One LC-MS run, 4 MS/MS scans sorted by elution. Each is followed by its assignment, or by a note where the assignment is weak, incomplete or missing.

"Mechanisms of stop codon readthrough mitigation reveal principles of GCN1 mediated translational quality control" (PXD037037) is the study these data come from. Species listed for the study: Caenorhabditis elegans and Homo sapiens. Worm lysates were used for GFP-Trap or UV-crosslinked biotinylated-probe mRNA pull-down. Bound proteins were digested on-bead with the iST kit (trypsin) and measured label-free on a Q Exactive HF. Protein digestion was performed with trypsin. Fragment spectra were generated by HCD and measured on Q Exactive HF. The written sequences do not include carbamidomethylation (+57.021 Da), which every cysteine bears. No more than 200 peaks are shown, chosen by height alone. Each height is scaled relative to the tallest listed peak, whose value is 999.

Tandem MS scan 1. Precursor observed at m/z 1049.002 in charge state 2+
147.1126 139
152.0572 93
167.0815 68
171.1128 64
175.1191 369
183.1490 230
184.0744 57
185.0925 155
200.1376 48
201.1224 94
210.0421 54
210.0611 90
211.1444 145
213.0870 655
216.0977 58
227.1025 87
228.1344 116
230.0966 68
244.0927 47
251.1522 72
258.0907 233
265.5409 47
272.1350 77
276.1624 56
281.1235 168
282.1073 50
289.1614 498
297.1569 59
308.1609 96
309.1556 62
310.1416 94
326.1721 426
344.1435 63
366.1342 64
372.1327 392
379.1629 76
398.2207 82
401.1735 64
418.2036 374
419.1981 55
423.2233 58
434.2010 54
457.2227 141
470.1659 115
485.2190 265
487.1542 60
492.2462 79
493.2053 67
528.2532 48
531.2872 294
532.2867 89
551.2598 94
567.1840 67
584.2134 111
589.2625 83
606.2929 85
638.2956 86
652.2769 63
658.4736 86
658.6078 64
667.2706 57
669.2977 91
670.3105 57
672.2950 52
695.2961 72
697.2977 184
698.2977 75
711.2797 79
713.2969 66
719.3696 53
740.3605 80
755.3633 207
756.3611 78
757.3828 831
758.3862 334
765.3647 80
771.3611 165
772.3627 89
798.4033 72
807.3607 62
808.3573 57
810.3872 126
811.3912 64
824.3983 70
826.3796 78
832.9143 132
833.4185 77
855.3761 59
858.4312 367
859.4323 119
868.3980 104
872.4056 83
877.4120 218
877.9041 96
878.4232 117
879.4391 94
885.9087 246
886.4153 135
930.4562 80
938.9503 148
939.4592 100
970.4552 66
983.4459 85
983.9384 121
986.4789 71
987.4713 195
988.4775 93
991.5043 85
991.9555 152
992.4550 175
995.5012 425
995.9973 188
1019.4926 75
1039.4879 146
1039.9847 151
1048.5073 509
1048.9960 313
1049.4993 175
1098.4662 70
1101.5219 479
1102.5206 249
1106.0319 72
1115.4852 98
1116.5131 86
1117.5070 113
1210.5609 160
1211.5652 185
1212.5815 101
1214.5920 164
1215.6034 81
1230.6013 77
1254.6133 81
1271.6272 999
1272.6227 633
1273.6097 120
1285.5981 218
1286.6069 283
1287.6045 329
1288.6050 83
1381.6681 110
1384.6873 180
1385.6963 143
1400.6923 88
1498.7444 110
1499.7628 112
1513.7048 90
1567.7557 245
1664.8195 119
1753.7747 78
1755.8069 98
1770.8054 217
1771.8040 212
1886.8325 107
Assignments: y1 (175.1191) | y2 (289.1614) | y3 (418.2036) | y4 (531.2872) | y6 (757.3828) | y7 (858.4312) | y8 (987.4713) | y9 (1101.5219) | y9++ (551.2598) | y10 (1214.5920) | y11 (1271.6272) | y12 (1384.6873) | y13 (1498.7444) | y16 (1886.8325) | b2 (211.1444) | b3 (326.1721) | b6 (713.2969) | b7 (826.3796) | y2-NH3 (272.1350) | y3-NH3 (401.1735) | y6-NH3 (740.3605) | y8-NH3 (970.4552) | y11-NH3 (1254.6133) | y15-H2O++ (877.4120) | y17-H2O++ (983.4459) | y17-NH3++ (983.9384) | b3-H2O (308.1609) | a2 (183.1490) | p++ (1048.9960) | IG internal (171.1128) | PD-CO internal (185.0925) | NI-CO internal (200.1376) | PD internal (213.0870) | NE-CO internal (216.0977) | PE internal (227.1025) | NI internal (228.1344) | NE internal (244.0927) | y4 13C (532.2867) | y6 13C (758.3862) | y7 13C (859.4323) | y8 13C (988.4775) | p++ 13C (1049.4993) | y9 13C (1102.5206) | y10 13C (1215.6034) | y11 13C (1272.6227) | y12 13C (1385.6963)
Proposed sequence: IPDP[Oxidation]CNIGLNETPEIENR
Reliability: 75%

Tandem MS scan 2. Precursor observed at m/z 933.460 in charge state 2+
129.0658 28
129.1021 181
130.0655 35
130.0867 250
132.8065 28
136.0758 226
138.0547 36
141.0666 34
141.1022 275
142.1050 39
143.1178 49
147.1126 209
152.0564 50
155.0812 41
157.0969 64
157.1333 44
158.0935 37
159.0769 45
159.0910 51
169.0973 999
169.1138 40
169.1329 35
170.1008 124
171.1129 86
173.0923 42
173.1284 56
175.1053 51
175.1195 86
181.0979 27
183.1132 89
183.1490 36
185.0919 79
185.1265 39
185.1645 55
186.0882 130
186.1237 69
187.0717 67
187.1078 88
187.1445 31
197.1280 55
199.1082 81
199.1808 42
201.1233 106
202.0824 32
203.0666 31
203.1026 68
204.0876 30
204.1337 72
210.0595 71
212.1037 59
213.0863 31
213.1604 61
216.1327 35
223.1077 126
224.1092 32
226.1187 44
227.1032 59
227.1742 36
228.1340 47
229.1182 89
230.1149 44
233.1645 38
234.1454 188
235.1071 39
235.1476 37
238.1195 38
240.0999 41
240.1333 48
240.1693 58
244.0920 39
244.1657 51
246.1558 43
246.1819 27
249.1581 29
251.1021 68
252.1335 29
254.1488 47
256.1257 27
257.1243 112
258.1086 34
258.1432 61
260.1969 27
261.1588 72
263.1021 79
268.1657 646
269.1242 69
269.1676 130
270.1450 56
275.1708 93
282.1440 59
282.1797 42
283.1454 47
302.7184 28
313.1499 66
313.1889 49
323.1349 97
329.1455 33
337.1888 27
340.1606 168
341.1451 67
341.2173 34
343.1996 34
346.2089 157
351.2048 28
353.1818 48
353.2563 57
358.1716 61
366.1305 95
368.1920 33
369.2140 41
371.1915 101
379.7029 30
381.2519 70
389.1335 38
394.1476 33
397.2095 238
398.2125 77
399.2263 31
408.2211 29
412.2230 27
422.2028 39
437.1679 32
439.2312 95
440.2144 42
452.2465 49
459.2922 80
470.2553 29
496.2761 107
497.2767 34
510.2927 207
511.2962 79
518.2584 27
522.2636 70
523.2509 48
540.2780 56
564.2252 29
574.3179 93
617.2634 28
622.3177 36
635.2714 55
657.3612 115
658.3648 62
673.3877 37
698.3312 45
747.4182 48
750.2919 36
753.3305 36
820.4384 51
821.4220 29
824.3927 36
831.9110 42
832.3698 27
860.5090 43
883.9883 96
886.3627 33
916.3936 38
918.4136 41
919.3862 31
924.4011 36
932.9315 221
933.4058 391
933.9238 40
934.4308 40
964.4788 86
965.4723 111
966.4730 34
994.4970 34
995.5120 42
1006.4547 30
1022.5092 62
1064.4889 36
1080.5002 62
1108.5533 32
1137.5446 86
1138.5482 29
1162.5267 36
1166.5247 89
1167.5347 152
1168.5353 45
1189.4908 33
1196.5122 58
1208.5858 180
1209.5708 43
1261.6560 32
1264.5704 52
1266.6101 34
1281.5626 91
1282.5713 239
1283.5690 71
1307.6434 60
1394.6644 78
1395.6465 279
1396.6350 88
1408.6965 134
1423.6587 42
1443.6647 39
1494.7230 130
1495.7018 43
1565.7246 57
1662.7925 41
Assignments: y1 (147.1126) | y2 (204.1337) | y3 (275.1708) | y4 (346.2089) | y5 (459.2922) | y6 (574.3179) | y7 (673.3877) | y10 (1022.5092) | y11 (1137.5446) | y12 (1208.5858) | y13 (1307.6434) | y14 (1408.6965) | b2 (186.0882) | b3 (257.1243) | b4 (358.1716) | b7 (657.3612) | y1-H2O (129.1021) | y1-NH3 (130.0867) | y2-H2O (186.1237) | y2-NH3 (187.1078) | y3-NH3 (258.1432) | y17-NH3++ (831.9110) | b3-NH3 (240.0999) | b4-H2O (340.1606) | b4-NH3 (341.1451) | b5-H2O (439.2312) | b5-NH3 (440.2144) | b6-H2O (540.2780) | a2 (158.0935) | IAAG internal (313.1889) | DIAA internal (371.1915) | VDIA internal (399.2263) | b7 13C (658.3648) | y11 13C (1138.5482)
Proposed sequence: ANATVTVADSDFVDIAAGK isolated at M+1
Reliability: 90%

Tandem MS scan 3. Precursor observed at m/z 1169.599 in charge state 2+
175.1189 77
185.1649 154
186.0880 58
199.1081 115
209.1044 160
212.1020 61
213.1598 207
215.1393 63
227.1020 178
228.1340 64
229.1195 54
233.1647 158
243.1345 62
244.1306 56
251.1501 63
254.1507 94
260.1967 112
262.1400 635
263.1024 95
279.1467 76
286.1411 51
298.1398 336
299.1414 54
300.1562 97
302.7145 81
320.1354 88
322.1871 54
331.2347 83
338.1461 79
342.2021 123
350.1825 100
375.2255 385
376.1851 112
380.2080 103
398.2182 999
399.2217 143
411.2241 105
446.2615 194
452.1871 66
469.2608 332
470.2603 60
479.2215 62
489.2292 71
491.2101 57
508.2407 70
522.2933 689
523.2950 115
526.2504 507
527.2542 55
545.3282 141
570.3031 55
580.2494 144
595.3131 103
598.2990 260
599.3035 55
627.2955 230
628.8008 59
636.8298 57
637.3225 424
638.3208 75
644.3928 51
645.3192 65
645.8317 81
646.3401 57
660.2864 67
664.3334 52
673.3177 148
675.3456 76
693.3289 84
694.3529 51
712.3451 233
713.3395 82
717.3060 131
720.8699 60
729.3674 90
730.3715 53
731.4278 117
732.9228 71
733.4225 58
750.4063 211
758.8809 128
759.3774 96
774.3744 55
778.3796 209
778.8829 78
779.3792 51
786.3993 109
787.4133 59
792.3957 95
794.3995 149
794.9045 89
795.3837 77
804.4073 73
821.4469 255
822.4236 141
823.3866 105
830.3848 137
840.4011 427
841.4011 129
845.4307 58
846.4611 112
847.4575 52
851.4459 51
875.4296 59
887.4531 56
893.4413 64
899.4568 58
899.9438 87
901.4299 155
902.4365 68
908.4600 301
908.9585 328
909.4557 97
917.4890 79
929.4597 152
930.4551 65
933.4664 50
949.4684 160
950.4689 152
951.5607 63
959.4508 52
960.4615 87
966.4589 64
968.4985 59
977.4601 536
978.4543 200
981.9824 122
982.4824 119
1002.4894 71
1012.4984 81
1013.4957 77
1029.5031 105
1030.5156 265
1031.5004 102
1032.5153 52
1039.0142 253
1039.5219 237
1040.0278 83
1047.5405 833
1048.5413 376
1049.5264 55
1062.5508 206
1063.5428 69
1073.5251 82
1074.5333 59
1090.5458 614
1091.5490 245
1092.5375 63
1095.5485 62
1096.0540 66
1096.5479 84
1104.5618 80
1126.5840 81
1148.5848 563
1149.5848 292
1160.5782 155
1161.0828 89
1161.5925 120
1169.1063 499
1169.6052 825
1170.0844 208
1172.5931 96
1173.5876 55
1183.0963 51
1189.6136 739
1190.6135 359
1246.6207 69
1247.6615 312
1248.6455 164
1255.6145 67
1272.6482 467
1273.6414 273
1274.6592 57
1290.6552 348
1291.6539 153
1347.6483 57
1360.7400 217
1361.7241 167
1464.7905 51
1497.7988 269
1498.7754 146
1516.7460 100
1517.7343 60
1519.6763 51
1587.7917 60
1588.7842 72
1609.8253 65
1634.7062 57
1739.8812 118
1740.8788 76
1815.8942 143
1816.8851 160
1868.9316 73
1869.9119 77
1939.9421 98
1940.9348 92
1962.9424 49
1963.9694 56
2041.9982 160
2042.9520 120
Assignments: y2 (262.1400) | y3 (375.2255) | y4 (522.2933) | y5 (637.3225) | y6 (750.4063) | y7 (821.4469) | y9 (1047.5405) | y10 (1148.5848) | y11 (1247.6615) | y12 (1360.7400) | y13 (1497.7988) | y15 (1739.8812) | y16 (1868.9316) | y17 (1939.9421) | y18++ (1039.0142) | y19++ (1095.5485) | b3 (398.2182) | b4 (469.2608) | b5 (598.2990) | b6 (712.3451) | b7 (840.4011) | b8 (977.4601) | b9 (1090.5458) | b10 (1189.6136) | b10++ (595.3131) | b11 (1290.6552) | b11++ (645.8317) | b12++ (694.3529) | b13 (1516.7460) | b13++ (758.8809) | b14 (1587.7917) | b14++ (794.3995) | b16 (1815.8942) | b16++ (908.4600) | b17 (1962.9424) | b17++ (981.9824) | y2-H2O (244.1306) | y7-NH3 (804.4073) | y8-NH3 (933.4664) | y9-NH3 (1030.5156) | b3-H2O (380.2080) | b7-NH3 (823.3866) | b8-H2O (959.4508) | b9-NH3 (1073.5251) | b10-NH3 (1172.5931) | b11-H2O (1272.6482) | b11-H2O++ (636.8298) | b13-H2O (1498.7754) | b16-H2O++ (899.4568) | b16-NH3++ (899.9438) | a2 (233.1647) | a5 (570.3031) | a8 (949.4684) | a9 (1062.5508) | p-NH3++ (1160.5782) | p++ (1169.1063) | LV-CO internal (185.1649) | TP internal (199.1081) | HA internal (209.1044) | LV internal (213.1598) | PE internal (227.1020) | LD internal (229.1195) | IH internal (251.1501) | DF internal (263.1024) | PEA internal (298.1398) | ALD internal (300.1562) | HAE-H2O internal (320.1354) | IHA internal (322.1871) | HAE internal (338.1461) | LDF internal (376.1851) | PEAL internal (411.2241) | HAEN internal (452.1871) | PEALD internal (526.2504) | PEALDF internal (673.3177) | PEA internal 13C (299.1414) | b3 13C (399.2217) | b4 13C (470.2603) | y4 13C (523.2950) | PEALD internal 13C (527.2542) | b5 13C (599.3035) | y5 13C (638.3208) | b13++ 13C (759.3774) | b14++ 13C (794.9045) | b7 13C (841.4011) | b16++ 13C (908.9585) | b16++ 13C2 (909.4557) | a8 13C (950.4689) | b8-H2O 13C (960.4615) | b17++ 13C (982.4824) | y18++ 13C (1039.5219) | y18++ 13C2 (1040.0278) | y9 13C (1048.5413) | b9-NH3 13C (1074.5333) | b9 13C (1091.5490) | y19++ 13C (1096.0540) | y19++ 13C2 (1096.5479) | y10 13C (1149.5848) | p-NH3++ 13C (1161.0828) | p-NH3++ 13C2 (1161.5925) | p++ 13C (1169.6052) | b10-NH3 13C (1173.5876) | b10 13C (1190.6135) | b11-H2O 13C (1273.6414) | b11 13C (1291.6539) | b14 13C (1588.7842) | y15 13C (1740.8788) | b16 13C (1816.8851) | y17 13C (1940.9348)
Proposed sequence: FIHAENQHLVTPEALDFLDK isolated at M+1
Reliability: 99%

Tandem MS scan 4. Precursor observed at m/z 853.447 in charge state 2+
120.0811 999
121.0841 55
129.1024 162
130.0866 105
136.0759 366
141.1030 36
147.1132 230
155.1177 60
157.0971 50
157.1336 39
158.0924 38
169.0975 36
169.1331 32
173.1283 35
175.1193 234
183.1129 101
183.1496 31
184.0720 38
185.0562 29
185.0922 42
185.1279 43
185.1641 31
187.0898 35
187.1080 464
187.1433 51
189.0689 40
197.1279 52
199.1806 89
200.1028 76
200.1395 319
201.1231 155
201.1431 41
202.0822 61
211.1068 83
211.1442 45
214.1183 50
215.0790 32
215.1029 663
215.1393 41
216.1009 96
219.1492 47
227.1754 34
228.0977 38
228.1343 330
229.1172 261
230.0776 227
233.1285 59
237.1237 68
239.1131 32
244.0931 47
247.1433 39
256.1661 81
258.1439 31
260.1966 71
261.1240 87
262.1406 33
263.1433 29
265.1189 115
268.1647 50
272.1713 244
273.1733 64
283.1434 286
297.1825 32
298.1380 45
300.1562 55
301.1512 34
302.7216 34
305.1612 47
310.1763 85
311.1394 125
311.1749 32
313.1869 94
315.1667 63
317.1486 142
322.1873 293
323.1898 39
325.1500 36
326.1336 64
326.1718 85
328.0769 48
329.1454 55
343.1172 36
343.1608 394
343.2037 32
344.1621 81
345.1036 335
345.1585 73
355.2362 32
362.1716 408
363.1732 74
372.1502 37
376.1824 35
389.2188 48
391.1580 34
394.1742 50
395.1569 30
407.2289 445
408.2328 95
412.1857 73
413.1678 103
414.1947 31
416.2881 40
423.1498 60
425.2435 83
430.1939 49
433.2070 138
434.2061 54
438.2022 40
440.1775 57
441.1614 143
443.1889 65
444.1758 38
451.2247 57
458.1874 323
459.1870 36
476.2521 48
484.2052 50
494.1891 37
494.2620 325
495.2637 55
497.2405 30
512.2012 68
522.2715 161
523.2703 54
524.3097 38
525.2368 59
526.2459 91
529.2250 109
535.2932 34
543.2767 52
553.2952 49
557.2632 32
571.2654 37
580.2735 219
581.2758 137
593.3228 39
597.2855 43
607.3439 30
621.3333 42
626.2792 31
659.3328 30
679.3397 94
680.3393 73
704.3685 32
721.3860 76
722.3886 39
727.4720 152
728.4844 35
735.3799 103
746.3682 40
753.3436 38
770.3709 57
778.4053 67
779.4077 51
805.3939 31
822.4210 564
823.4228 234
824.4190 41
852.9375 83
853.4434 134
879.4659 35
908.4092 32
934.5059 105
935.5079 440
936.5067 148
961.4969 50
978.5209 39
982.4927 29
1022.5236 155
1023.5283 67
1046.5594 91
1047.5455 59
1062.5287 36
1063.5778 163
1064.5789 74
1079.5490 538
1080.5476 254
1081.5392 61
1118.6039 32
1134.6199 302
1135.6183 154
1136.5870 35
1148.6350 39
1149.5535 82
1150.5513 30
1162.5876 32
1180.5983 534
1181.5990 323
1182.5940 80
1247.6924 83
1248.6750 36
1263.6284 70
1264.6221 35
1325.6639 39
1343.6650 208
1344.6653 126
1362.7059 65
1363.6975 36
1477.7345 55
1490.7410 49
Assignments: y1 (147.1132) | y2 (310.1763) | y3 (407.2289) | y4 (494.2620) | y5 (607.3439) | y6 (721.3860) | y7 (822.4210) | y8 (935.5079) | y9 (1063.5778) | y10 (1134.6199) | y11 (1247.6924) | y12 (1362.7059) | b2 (229.1172) | b3 (343.1608) | b4 (458.1874) | b5 (571.2654) | b7 (770.3709) | y1-H2O (129.1024) | y1-NH3 (130.0866) | y3-H2O (389.2188) | y4-H2O (476.2521) | y6-NH3 (704.3685) | y7-NH3 (805.3939) | y9-NH3 (1046.5594) | b2-H2O (211.1068) | b3-H2O (325.1500) | b3-NH3 (326.1336) | b4-H2O (440.1775) | b4-NH3 (441.1614) | b7-NH3 (753.3436) | a2 (201.1231) | a3 (315.1667) | a4 (430.1939) | a5 (543.2767) | p++ (852.9375) | DLA internal (300.1562) | LAQ internal (313.1869) | DND internal (345.1036) | NDLA internal (414.1947) | imm(Y) (136.0759) | b3 13C (344.1621) | y3 13C (408.2328) | b4 13C (459.1870) | y4 13C (495.2637) | y6 13C (722.3886) | y7 13C (823.4228) | y7 13C2 (824.4190) | p++ 13C (853.4434) | y8 13C (936.5067) | y9 13C (1064.5789) | y10 13C (1135.6183) | y12 13C (1363.6975)
Proposed sequence: IDNDLAQLTNLSPYK isolated at M+1
Reliability: 99%